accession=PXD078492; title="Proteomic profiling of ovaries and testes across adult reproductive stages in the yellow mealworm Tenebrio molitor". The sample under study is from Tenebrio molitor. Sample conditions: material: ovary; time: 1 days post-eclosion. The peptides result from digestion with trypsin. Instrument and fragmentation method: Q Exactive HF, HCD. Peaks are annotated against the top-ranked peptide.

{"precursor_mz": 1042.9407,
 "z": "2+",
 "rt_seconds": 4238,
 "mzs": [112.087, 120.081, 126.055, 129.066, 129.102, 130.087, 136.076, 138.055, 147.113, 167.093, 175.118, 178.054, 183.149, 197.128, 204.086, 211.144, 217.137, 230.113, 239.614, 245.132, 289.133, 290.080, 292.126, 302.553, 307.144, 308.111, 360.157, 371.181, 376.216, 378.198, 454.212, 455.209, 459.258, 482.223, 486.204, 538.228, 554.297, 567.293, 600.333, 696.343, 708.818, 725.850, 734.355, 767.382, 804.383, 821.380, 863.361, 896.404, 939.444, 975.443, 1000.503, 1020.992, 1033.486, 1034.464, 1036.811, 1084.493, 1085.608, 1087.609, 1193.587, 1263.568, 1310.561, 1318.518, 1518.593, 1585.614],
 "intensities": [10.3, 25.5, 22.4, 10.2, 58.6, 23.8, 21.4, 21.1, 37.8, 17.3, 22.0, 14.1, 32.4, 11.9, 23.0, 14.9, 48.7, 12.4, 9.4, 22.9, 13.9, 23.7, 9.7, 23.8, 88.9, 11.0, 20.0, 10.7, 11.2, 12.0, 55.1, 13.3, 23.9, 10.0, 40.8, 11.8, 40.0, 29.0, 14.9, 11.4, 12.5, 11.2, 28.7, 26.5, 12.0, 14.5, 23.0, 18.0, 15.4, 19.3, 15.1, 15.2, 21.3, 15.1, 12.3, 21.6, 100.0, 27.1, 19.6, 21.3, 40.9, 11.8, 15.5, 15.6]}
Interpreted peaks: 147.113 is y1 | 307.144 is y2 | 454.212 is y3 | 567.293 is y4 | 696.343 is y5 | 767.382 is y6 | 896.404 is y7 | 1033.486 is y8 | 1263.568 is y10 | 863.361 is y14^2+ | 245.132 is b2 | 360.157 is b3 | 1318.518 is b11 | 1518.593 is b13 | 129.102 is y1-H2O | 130.087 is y1-NH3 | 289.133 is y2-H2O | 217.137 is a2 | 120.081 is imm. F
Match: MLDSTNC(+57.02)TEHEAELFC(+57.02)K (prob. 0.99)
Chemical formula: C85H133N23O32S3 | Intensity explained: 39% | Bond coverage: 11 of 16 | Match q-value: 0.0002 | From protein: LIM zinc-binding domain-containing protein (GEV33_013771, A0A8J6L7Q2) | Organism: Tenebrio molitor | Measured neutral mass: 2083.867 Da | Order taken from the database: M1-L2, S4-C7, T8-E9